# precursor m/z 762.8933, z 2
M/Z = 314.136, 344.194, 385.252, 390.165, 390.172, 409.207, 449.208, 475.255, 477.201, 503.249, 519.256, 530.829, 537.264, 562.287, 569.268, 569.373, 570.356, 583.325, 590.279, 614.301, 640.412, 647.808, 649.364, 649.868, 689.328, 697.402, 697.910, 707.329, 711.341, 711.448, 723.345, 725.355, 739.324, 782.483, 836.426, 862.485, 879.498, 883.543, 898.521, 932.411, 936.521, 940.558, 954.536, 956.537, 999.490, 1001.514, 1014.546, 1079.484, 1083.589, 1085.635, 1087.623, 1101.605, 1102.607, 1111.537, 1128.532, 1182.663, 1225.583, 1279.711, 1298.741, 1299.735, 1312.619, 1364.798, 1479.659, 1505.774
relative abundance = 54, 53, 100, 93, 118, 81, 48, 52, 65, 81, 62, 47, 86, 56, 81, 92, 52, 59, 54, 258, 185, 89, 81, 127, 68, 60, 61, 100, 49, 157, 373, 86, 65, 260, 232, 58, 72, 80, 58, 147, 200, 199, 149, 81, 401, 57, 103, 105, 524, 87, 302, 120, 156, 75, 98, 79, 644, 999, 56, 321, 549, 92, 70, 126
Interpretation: VLSPEYLWQDFK
Reliability: very strong
Next best: n/a
Molecular formula: C74H105N15O20
Mass error: +3.9 ppm
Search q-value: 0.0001
Observed mass: 1523.772 Da
Residues the ladder does not order: V1-L2, D10-K12
Identified fragments:
y9	1225.583
y10	1312.619
y7	999.490
y5	723.345
y6	836.426
y8	1128.532
int. PEY	390.165
y10-18^2	647.808
y4	537.264
y3	409.207
int. PEYL	503.249
int. PEYLW	689.328
y4-18	519.256

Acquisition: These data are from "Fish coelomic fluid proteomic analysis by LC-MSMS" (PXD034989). Proteolytic enzyme: trypsin. The mass spectrometer was timsTOF Pro.